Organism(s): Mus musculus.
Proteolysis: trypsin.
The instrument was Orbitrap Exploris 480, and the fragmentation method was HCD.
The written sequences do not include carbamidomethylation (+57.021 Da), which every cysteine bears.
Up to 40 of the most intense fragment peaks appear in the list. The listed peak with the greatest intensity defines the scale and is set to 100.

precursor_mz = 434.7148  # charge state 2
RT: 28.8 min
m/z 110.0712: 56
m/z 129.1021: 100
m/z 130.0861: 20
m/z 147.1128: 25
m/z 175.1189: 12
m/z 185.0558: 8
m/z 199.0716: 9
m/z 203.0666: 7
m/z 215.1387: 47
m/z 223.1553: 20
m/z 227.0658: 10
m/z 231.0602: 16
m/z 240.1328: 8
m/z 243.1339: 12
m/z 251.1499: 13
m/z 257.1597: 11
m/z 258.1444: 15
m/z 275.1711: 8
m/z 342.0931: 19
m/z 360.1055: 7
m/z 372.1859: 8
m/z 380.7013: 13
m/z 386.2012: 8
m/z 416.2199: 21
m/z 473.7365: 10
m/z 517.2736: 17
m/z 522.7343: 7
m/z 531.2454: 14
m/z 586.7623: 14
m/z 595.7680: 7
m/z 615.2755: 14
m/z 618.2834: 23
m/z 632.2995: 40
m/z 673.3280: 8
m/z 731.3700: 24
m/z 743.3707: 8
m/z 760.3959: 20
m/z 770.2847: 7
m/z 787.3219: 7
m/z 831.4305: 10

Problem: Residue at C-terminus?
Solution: It is arginine (R).

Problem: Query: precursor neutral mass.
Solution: By the relation M = (m/z − 1.00728) × 2, M is 867.415 Da.

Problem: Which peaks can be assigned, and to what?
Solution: Imm-H (110.07), y(1) (175.12), a(2) (223.16), b(2) (251.15), y(5) (618.28), y(6) (731.37)

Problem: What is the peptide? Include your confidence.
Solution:
1. HLEEANR, probability 0.95

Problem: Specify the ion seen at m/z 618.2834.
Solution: m/z 618.2834 is identified as y(5), representing the last 5 residues (EEANR), charge 1+.